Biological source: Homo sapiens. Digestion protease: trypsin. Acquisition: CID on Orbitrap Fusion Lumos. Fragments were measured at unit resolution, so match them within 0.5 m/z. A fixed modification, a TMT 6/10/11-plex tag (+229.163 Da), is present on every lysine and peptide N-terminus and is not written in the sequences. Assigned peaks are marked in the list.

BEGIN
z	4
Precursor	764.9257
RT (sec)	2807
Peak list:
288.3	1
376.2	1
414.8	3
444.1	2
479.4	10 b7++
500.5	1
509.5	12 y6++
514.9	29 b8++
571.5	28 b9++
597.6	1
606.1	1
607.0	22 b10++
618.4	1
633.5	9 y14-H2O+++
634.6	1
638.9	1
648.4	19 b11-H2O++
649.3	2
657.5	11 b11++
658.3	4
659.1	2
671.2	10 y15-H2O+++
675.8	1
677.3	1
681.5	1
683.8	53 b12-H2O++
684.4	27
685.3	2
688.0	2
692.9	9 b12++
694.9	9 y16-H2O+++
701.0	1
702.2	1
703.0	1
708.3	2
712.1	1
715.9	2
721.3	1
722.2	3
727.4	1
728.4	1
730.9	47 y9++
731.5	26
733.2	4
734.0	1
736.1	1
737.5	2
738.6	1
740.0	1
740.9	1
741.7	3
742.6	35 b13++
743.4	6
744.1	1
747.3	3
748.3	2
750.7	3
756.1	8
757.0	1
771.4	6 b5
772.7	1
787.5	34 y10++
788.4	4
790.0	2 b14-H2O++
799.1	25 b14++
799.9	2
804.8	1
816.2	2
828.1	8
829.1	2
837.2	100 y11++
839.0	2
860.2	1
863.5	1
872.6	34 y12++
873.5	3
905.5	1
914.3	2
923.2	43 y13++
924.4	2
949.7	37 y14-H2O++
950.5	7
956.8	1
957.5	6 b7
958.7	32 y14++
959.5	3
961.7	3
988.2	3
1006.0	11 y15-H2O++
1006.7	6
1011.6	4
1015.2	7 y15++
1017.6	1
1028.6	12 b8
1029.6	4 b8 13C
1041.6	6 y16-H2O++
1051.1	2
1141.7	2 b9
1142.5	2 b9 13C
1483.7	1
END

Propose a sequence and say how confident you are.
EIADLGEALATAVIPQW(diox)QKDELR [85%]; alternatively something else [15%]

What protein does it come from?
Alanine--tRNA ligase, cytoplasmic (AARS1, P49588), residues 794 to 816.